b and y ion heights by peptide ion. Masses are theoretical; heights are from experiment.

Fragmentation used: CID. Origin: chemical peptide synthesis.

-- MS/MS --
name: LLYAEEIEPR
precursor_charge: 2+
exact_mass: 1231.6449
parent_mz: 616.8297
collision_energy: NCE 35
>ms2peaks
227.18 <17> [b2]
272.17 <54> [y2]
386.70 <2> [y6^2+]
390.24 <17> [b3]
401.21 <46> [y3]
461.28 <14> [b4]
503.75 <60> [y8^2+]
514.30 <41> [y4]
560.29 <18> [y9^2+]
590.32 <18> [b5]
643.34 <36> [y5]
719.36 <24> [b6]
772.38 <50> [y6]
832.45 <41> [b7]
843.42 <54> [y7]
961.49 <41> [b8]
1006.48 <100> [y8]
1058.54 <2> [b9]
1119.57 <3> [y9]

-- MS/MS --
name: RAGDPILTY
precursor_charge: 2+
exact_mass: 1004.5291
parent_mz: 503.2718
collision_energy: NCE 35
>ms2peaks
182.08 <20> [y1]
283.13 <63> [y2]
362.21 <5> [b7^2+]
396.21 <13> [y3]
400.19 <4> [b4]
412.73 <100> [b8^2+]
606.35 <2> [y5]
610.33 <18> [b6]
723.41 <81> [b7]
824.46 <43> [b8]

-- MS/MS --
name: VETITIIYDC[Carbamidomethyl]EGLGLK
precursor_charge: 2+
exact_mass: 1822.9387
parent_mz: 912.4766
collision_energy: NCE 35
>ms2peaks
317.22 <7> [y3]
330.17 <2> [b3]
430.30 <3> [y4]
443.25 <3> [b4]
487.32 <8> [y5]
527.75 <1> [y9^2+]
544.30 <4> [b5]
616.37 <6> [y6]
640.83 <7> [y11^2+]
657.38 <11> [b6]
747.90 <1> [y13^2+]
770.47 <8> [b7]
776.40 <13> [y7]
798.42 <5> [y14^2+]
891.42 <41> [y8]
933.53 <2> [b8]
1048.56 <4> [b9]
1054.49 <89> [y9]
1167.57 <100> [y10]
1208.59 <1> [b10]
1280.66 <20> [y11]
1337.63 <3> [b11]
1381.70 <23> [y12]
1394.65 <2> [b12]
1494.79 <2> [y13]
1507.73 <4> [b13]
1564.76 <3> [b14]
1595.83 <2> [y14]
1677.84 <7> [b15]

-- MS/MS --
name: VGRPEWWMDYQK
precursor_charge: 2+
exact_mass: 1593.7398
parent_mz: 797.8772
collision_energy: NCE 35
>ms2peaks
275.17 <4> [y2]
313.20 <9> [b3]
410.25 <2> [b4]
438.23 <32> [y3]
456.23 <3> [b7^2+]
521.75 <2> [b8^2+]
539.29 <17> [b5]
553.26 <13> [y4]
579.26 <10> [b9^2+]
641.78 <2> [y9^2+]
660.80 <11> [b10^2+]
684.30 <14> [y5]
719.83 <13> [y10^2+]
724.82 <6> [b11^2+]
725.37 <23> [b6]
748.34 <6> [y11^2+]
870.38 <11> [y6]
911.45 <23> [b7]
1042.49 <26> [b8]
1056.46 <14> [y7]
1157.52 <100> [b9]
1282.56 <18> [y9]
1320.58 <27> [b10]
1448.64 <25> [b11]

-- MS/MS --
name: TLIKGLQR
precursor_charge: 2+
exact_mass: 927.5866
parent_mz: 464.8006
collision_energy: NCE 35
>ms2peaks
175.12 <7> [y1]
215.14 <52> [b2]
301.19 <16> [y5^2+]
303.18 <4> [y2]
328.22 <12> [b3]
357.73 <84> [y6^2+]
414.28 <13> [y7^2+]
416.26 <6> [y3]
456.32 <32> [b4]
473.28 <100> [y4]
513.34 <2> [b5]
601.38 <75> [y5]
626.42 <3> [b6]
714.46 <52> [y6]
754.48 <4> [b7]

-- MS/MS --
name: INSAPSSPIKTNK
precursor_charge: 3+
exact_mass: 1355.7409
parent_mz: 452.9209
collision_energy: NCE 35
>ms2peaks
228.13 <22> [b2]
315.17 <4> [b3]
350.72 <3> [y6^2+]
386.20 <3> [b4]
437.75 <2> [y8^2+]
486.28 <100> [y9^2+]
521.80 <18> [y10^2+]
565.31 <99> [y11^2+]
605.82 <2> [b12^2+]
622.34 <50> [y12^2+]

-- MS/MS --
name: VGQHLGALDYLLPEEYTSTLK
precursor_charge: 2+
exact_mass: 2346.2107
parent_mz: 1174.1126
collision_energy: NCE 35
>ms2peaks
422.21 <3> [b4]
448.28 <2> [y4]
535.30 <11> [b5]
549.32 <3> [y5]
592.32 <3> [b6]
663.36 <9> [b7]
689.38 <1> [b13^2+]
712.39 <5> [y6]
776.44 <13> [b8]
841.43 <6> [y7]
842.94 <3> [y14^2+]
891.47 <24> [b9]
950.48 <1> [b17^2+]
970.47 <3> [y8]
1032.04 <20> [y18^2+]
1044.52 <2> [b19^2+]
1054.53 <18> [b10]
1067.53 <100> [y9]
1096.07 <1> [y19^2+]
1101.06 <1> [b20^2+]
1124.58 <4> [y20^2+]
1180.61 <12> [y10]
1280.70 <73> [b12]
1293.69 <16> [y11]
1456.76 <28> [y12]
1506.80 <3> [b14]
1571.78 <21> [y13]
1635.84 <3> [b15]
1684.87 <12> [y14]
1755.91 <5> [y15]
1798.90 <2> [b16]
1812.93 <21> [y16]
1926.01 <6> [y17]

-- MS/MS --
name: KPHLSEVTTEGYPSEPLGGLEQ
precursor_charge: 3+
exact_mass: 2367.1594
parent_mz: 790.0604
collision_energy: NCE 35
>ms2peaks
276.12 <2> [y2]
396.22 <1> [b7^2+]
446.22 <3> [y4]
497.27 <2> [b9^2+]
503.25 <3> [y5]
561.79 <7> [b10^2+]
563.33 <2> [b5]
590.30 <5> [b11^2+]
671.84 <100> [b12^2+]
692.37 <2> [b6]
713.38 <13> [y7]
720.36 <4> [b13^2+]
763.88 <4> [b14^2+]
828.40 <22> [b15^2+]
842.43 <1> [y8]
892.49 <1> [b8]
929.46 <2> [y9]
933.47 <15> [b17^2+]
961.98 <7> [b18^2+]
990.49 <11> [b19^2+]
1026.51 <47> [y10]
1047.03 <50> [b20^2+]
1111.55 <95> [b21^2+]
1122.58 <1> [b10]
1179.60 <2> [b11]
1189.57 <2> [y11]
1246.59 <4> [y12]
1342.66 <3> [b12]

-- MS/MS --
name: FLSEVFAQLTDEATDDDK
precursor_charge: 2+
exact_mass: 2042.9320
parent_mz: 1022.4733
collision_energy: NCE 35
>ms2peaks
348.19 <4> [b3]
377.17 <8> [y3]
477.23 <1> [b4]
492.19 <11> [y4]
505.20 <6> [y9^2+]
576.30 <21> [b5]
593.24 <36> [y5]
661.29 <7> [y12^2+]
664.28 <39> [y6]
723.37 <27> [b6]
734.83 <2> [y13^2+]
793.32 <31> [y7]
794.41 <27> [b7]
848.88 <1> [y15^2+]
892.40 <18> [y16^2+]
908.35 <74> [y8]
922.47 <48> [b8]
948.94 <2> [y17^2+]
1009.40 <94> [y9]
1035.55 <28> [b9]
1122.48 <79> [y10]
1136.60 <34> [b10]
1250.54 <51> [y11]
1251.63 <41> [b11]
1321.58 <93> [y12]
1380.67 <32> [b12]
1451.71 <20> [b13]
1468.64 <100> [y13]
1552.75 <4> [b14]
1567.71 <11> [y14]
1667.78 <7> [b15]
1696.75 <4> [y15]
1783.79 <9> [y16]
1897.83 <2> [b17]

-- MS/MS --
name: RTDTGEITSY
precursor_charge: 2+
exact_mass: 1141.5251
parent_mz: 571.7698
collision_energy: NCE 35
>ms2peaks
182.08 <38> [y1]
269.11 <58> [y2]
370.16 <45> [y3]
373.18 <3> [b3]
387.19 <5> [b7^2+]
437.72 <16> [b8^2+]
474.23 <4> [b4]
481.23 <46> [b9^2+]
483.24 <32> [y4]
531.25 <4> [b5]
660.29 <32> [b6]
669.31 <3> [y6]
770.36 <1> [y7]
773.38 <92> [b7]
874.43 <100> [b8]
961.46 <82> [b9]